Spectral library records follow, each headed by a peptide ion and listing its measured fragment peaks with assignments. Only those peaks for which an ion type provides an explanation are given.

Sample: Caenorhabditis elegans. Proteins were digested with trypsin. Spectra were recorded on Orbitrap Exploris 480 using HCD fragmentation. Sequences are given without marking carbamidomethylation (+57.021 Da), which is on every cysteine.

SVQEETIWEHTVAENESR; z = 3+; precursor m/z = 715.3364
159.112 100 a2
187.107 38 b2
258.107 15 internal QE
315.164 12 b3
521.749 18 y9^2
679.316 32 y11^2
705.312 34 y6
735.852 24 y12^2
786.372 19 y13^2
850.898 22 y14^2
851.397 30 y14^2 isotope
905.434 21 y8
906.919 14 y15-17^2
915.425 23 y15^2
970.939 31 y16-17^2
979.450 19 y16^2
1042.494 25 y9
1171.527 21 y10
1357.622 24 y11
Match confidence: secure